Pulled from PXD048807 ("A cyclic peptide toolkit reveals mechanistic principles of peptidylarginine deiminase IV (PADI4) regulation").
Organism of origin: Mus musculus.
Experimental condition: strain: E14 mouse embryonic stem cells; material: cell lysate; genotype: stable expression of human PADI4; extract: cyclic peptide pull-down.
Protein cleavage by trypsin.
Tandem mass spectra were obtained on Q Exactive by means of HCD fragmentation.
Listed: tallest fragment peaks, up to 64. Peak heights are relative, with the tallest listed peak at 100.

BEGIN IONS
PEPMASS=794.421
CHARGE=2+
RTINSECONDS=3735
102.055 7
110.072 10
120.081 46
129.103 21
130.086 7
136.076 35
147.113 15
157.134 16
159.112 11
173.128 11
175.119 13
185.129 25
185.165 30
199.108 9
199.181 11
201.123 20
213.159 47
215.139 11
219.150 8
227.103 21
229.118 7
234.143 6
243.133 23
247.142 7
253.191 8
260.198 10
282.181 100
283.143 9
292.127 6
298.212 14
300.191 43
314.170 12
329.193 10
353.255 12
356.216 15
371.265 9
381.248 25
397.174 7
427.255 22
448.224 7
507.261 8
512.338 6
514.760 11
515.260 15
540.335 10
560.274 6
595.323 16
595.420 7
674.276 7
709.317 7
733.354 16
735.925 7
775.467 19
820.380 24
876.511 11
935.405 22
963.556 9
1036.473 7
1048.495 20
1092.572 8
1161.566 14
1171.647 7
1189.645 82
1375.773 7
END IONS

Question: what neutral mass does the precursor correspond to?
Mass (neutral) 1586.827 Da, computed as (m/z − 1.00728) × 2.

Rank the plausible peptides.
{"ALLELIDSPEC[Carbamidomethyl]LSK": "near certain"}

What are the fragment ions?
[(102.055, "immonium E"), (129.103, "y1-H2O+"), (130.086, "y1-NH3+"), (147.113, "y1+"), (157.134, "a2+"), (185.129, "b2+"), (234.143, "y2+"), (298.212, "b3+"), (356.216, "int(LLE)"), (427.255, "b4+"), (507.261, "y4+"), (540.335, "b5+"), (733.354, "y6+"), (820.380, "y7+"), (935.405, "y8+"), (1048.495, "y9+"), (1161.566, "y10+")]

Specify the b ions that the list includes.
b2, b3, b4 and b5.